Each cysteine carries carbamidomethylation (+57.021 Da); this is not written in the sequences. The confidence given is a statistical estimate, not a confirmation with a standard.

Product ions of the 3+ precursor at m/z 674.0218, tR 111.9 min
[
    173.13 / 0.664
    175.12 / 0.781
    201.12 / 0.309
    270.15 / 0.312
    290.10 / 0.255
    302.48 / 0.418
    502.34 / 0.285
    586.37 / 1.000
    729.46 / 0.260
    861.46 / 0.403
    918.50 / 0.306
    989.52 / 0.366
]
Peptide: SDSLPSLAFLGAGSMGGAILR
Reliability: 90%
Modifications: none; Molecular formula: C88H146N24O28S; Monoisotopic mass: 2019.0459 Da; Precursor error: -1.2 ppm; Matched intensity: 70%; Backbone bonds with an ion: 5 of 20; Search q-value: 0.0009; Neutral mass: 2019.044 Da
Matched peaks: 173.13 -> internal SL-28; 175.12 -> y1; 201.12 -> internal SL; 290.10 -> b3; 586.37 -> y6; 861.46 -> y9; 989.52 -> y11

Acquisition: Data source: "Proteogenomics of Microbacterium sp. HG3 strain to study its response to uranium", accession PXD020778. The material is from Microbacterium sp. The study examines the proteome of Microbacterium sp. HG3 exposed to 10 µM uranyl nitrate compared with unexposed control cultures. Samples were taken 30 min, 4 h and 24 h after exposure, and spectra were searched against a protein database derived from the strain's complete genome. Experimental condition: strain: HG3. The proteins were cleaved with trypsin. The peptides were measured on Q Exactive HF.